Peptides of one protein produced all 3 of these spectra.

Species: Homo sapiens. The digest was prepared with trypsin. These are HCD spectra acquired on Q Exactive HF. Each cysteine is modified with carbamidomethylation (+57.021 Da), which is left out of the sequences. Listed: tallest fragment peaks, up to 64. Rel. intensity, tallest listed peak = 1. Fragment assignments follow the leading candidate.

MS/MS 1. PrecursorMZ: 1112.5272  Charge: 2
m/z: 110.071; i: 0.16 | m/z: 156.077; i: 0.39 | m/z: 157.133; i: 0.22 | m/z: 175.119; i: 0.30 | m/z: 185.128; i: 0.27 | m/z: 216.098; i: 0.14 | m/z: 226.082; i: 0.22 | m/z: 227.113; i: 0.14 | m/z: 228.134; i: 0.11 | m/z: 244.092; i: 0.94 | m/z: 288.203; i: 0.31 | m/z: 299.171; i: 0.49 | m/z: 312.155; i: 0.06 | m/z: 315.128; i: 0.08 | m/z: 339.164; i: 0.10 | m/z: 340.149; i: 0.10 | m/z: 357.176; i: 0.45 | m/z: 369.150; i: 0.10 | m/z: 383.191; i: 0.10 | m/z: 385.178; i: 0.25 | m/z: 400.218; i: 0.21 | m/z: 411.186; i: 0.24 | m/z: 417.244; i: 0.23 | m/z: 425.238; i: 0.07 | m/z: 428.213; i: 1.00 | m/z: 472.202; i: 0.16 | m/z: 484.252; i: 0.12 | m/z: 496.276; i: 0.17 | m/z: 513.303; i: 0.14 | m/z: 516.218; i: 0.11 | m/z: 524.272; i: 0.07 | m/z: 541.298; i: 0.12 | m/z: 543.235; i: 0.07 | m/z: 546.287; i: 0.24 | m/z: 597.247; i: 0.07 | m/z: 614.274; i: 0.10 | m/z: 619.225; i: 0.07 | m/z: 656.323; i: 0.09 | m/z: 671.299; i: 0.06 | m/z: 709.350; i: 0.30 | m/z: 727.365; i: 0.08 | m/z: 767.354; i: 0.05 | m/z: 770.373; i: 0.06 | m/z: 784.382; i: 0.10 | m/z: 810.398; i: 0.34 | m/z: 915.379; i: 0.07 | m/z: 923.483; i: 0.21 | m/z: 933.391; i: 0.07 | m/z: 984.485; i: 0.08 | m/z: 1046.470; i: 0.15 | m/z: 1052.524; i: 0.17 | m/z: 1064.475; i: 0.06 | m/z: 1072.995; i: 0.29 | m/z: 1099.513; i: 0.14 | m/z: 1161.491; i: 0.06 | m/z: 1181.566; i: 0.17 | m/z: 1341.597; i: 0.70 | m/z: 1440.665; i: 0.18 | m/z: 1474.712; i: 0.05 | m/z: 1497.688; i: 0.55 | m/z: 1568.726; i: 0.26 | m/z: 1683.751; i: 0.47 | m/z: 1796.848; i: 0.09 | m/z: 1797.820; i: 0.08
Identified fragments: 175.119 (y1 +R); 288.203 (y2 +I); 417.244 (y3 +E); 546.287 (y4 +E); 709.350 (y5 +Y); 810.398 (y6 +T); 923.483 (y7 +L); 1052.524 (y8 +E); 1181.566 (y9 +E); 1341.597 (y10 +C); 671.299 (y10(2+)); 1440.665 (y11 +V); 1497.688 (y12 +G); 1568.726 (y13 +A); 1683.751 (y14 +D); 1796.848 (y15 +I); 185.128 (b2 +AL); 299.171 (b3 +N); 428.213 (b4 +E); 541.298 (b5 +I); 656.323 (b6 +D); 727.365 (b7 +A); 784.382 (b8 +G); 400.218 (y3-NH3); 411.186 (b4-NH3); 524.272 (b5-NH3); 767.354 (b8-NH3); 157.133 (a2); 513.303 (a5); 216.098 (int NE-CO); 226.082 (int NE-H2O); 228.134 (int LN); 244.092 (int NE); 339.164 (int LNE-H2O); 357.176 (int LNE); 472.202 (int NEID)
Proposed sequence: ALNEIDAGVCEELTYEEIR
Match probability: 0.99
Close rivals: -

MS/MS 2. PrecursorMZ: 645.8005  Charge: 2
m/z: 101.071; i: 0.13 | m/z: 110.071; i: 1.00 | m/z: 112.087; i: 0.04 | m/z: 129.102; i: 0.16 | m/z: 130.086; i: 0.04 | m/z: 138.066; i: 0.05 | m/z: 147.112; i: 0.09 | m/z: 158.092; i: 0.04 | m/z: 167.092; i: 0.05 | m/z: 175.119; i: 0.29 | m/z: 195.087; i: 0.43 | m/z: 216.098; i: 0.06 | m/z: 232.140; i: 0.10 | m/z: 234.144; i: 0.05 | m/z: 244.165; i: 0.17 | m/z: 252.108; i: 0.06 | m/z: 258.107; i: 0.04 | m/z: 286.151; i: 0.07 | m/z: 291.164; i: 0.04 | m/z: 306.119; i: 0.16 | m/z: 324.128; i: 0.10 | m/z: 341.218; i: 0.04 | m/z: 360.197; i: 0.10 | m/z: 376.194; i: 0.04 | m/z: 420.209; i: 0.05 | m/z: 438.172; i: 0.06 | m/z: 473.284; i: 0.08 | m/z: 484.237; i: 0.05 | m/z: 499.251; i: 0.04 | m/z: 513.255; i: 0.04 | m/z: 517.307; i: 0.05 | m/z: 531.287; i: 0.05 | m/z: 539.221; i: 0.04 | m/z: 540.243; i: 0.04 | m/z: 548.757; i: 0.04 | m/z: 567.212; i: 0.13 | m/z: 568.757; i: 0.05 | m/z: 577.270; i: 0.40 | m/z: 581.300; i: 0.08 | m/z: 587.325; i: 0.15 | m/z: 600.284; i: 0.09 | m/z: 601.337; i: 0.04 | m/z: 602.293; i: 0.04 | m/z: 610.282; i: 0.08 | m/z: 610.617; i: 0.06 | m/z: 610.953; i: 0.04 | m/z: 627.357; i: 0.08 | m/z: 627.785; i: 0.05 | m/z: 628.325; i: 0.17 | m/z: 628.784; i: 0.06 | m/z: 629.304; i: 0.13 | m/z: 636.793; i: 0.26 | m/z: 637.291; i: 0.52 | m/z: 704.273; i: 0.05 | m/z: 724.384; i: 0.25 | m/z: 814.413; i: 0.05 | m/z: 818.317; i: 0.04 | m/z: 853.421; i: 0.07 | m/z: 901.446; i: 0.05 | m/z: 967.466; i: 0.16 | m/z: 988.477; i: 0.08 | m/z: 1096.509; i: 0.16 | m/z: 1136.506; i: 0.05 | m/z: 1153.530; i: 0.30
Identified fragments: 175.119 (y1 +R); 232.140 (y2 +G); 360.197 (y3 +Q); 473.284 (y4 +L); 587.325 (y5 +N); 724.384 (y6 +H); 853.421 (y7 +E); 967.466 (y8 +N); 484.237 (y8(2+)); 1096.509 (y9 +E); 548.757 (y9(2+)); 1153.530 (y10 +G); 577.270 (y10(2+)); 195.087 (b2 +HG); 324.128 (b3 +E); 438.172 (b4 +N); 567.212 (b5 +E); 704.273 (b6 +H); 818.317 (b7 +N); 158.092 (y1-NH3); 540.243 (y9-NH3(2+)); 1136.506 (y10-NH3); 568.757 (y10-NH3(2+)); 306.119 (b3-H2O); 167.092 (a2); 539.221 (a5); 636.793 (precursor-H2O(2+)); 637.291 (precursor-NH3(2+)); 252.108 (int HN); 101.071 (immonium Q); 110.071 (immonium H); 112.087 (immonium R-NH3)
Proposed sequence: HGENEHNLQGR
Match probability: 0.99
Close rivals: -

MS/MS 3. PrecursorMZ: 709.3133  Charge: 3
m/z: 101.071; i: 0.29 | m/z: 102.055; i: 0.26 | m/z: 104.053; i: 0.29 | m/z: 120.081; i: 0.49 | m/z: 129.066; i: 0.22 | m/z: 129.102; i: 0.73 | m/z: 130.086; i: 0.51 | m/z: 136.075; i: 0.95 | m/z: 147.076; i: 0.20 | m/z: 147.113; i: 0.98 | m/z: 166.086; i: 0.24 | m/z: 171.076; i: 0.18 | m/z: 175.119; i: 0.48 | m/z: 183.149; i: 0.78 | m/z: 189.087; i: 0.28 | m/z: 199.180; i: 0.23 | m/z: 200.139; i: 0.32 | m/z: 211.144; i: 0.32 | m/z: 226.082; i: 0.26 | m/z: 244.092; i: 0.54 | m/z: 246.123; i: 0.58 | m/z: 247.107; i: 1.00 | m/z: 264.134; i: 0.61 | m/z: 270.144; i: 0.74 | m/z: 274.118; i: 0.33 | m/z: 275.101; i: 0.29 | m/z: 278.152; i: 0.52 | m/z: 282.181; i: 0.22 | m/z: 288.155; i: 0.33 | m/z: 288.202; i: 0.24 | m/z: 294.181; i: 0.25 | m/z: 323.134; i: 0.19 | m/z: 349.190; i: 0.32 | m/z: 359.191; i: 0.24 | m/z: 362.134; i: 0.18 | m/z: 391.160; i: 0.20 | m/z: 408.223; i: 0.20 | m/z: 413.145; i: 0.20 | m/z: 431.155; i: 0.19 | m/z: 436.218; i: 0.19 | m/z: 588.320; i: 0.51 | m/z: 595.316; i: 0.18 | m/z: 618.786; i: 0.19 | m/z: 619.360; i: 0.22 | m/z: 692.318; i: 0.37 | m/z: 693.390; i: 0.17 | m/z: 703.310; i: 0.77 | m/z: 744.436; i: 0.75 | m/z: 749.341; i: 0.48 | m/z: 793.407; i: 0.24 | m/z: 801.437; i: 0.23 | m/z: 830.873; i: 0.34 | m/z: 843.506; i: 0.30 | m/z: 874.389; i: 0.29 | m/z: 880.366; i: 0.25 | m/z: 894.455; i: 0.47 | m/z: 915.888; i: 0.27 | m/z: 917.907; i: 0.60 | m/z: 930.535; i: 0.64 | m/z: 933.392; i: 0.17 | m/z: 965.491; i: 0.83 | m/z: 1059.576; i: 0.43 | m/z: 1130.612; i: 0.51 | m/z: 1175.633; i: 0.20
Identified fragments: 147.113 (y1 +K); 278.152 (y2 +M); 349.190 (y3 +A); 933.392 (y8); 618.786 (y10(2+) +FR); 692.318 (y11(2+) +F); 749.341 (y12(2+) +N); 830.873 (y13(2+) +Y); 874.389 (y14(2+) +S); 917.907 (y15(2+) +S); 703.310 (b11(2+)); 129.102 (y1-H2O); 130.086 (y1-NH3); 274.118 (b2-H2O); 275.101 (b2-NH3); 362.134 (b3-NH3); 880.366 (b14-H2O(2+)); 915.888 (b15-H2O(2+)); 101.071 (a1); 264.134 (a2); 102.055 (immonium E); 104.053 (immonium M); 120.081 (immonium F); 136.075 (immonium Y)
Proposed sequence: QYSSYNFFRPDNEEAMK
Match probability: 0.99
Close rivals: -

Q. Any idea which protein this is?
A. 6-phosphofructo-2-kinase/fructose-2,6-bisphosphatase 3 (PFKFB3, Q16875).

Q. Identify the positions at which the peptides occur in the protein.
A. QYSSYNFFRPDNEEAMK (81-97), HGENEHNLQGR (254-264), ALNEIDAGVCEELTYEEIR (320-338).

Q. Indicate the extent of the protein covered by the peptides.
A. covered=47; length=520 residues; coverage=9%